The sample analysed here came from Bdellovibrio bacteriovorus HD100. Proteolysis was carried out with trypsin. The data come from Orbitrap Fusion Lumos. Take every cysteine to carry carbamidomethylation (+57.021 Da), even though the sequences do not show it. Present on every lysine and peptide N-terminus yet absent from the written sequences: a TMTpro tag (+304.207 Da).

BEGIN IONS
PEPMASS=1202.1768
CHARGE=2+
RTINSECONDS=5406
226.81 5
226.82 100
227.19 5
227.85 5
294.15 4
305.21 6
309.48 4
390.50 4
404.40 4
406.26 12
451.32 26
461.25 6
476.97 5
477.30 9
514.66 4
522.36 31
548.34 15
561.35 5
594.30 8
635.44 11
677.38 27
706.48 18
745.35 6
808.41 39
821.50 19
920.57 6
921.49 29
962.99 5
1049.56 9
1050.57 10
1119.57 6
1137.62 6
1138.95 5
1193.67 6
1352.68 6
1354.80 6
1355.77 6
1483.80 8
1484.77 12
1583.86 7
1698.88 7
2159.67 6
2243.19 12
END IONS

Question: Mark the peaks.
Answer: 451.32 y1; 522.36 y2; 635.44 y3; 706.48 y4; 821.50 y5; 920.57 y6; 1354.80 y10; 406.26 b1; 477.30 b2; 548.34 b3; 677.38 b4; 808.41 b5; 921.49 b6; 1049.56 b7; 1483.80 b11; 1119.57 b8-17; 1352.68 b10-18; 1193.67 precursor-17^2; 305.21 intact tag; 1050.57 b7 isotope

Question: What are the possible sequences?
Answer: TAAEMIQSSFLVDAIAK
P(correct): 99%

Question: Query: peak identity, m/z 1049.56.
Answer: You are looking at b7 at m/z 1049.56, which corresponds to the first 7 residues (TAAEMIQ), charge 1+.